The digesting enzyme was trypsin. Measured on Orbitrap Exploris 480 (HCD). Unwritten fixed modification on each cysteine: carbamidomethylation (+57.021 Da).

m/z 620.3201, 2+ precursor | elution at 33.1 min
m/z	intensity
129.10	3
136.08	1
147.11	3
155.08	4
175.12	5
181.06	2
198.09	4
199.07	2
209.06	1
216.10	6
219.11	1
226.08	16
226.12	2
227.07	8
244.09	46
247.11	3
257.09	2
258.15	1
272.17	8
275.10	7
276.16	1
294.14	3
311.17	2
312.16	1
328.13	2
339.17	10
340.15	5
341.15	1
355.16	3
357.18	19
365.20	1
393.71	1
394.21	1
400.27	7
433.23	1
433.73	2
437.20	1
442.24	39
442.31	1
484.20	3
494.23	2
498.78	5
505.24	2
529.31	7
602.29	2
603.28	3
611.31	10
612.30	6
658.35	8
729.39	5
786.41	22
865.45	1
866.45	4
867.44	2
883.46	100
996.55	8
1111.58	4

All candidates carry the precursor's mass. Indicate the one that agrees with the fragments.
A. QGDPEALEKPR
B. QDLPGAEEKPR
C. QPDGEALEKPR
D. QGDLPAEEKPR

QDLPGAEEKPR (B).

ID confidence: very high
Fragment annotation:
883.46 y8
244.09 b2
442.24 y8^2+
786.41 y7
357.18 b3
226.08 b2-H2O
339.17 b3-H2O
611.31 p-H2O^2+
272.17 y2
227.07 b2-NH3
996.55 y9
658.35 y5
400.27 y3
529.31 y4
612.30 internal PGAEEK
216.10 a2
729.39 y6
498.78 y9^2+
340.15 b3-NH3
175.12 y1
155.08 internal PG
866.45 y8-NH3
1111.58 y10
484.20 internal PGAEE
355.16 internal PGAE
226.12 internal PGA
494.23 b5-NH3
433.23 y8-H2O^2+
258.15 internal EK
365.20 y6^2+
865.45 y8-H2O
437.20 b4-NH3
393.71 y7^2+